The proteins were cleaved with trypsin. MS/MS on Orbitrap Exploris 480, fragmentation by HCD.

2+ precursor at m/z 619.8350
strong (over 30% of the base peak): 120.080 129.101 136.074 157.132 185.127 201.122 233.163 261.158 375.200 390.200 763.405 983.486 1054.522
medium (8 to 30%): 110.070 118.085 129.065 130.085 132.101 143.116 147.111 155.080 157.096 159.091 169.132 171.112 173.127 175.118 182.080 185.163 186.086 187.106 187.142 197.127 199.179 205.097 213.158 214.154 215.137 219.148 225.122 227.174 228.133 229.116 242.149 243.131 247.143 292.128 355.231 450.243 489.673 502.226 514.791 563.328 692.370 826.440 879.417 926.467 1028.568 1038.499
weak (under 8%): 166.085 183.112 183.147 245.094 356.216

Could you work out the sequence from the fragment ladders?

Charge 2+ and m/z 619.8350 put the neutral mass of the precursor at 1237.655 Da.

The y-ion series, read from the C-terminus, with a start of 19.018 (water plus a proton):
y1 175.118: +156.100 = R
y3 450.243: +275.125 = possibly F + Q, or K + M(+15.99) (order not shown)
y4 563.328: +113.085 = L/I
y5 692.370: +129.042 = E
y6 763.405: +71.035 = A
y7 926.467: +163.062 = Y
y8 983.486: +57.019 = G
y9 1054.522: +71.036 = A
Between the last y ion and the whole peptide (MH+): 184.14 = possibly A + L/I (order not shown)

Sequence with mass gaps: <184.14>AGYAEL<275.125>R. Leu and Ile weigh the same, so both are written L.

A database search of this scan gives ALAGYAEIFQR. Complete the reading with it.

184.14 Da is AL, whose residues add up to 184.121.
275.125 Da is FQ, whose residues add up to 275.127.
Total: 1237.646 Da calculated, 1237.655 Da from the precursor.

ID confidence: probable
Explained peaks:
120.080 imm. F
136.074 imm. Y
157.132 a2
175.118 y1
185.127 b2
242.149 internal LAG
292.128 internal AGY
390.200 internal EIF
450.243 y3
563.328 y4
692.370 y5
763.405 y6
926.467 y7
983.486 y8
1054.522 y9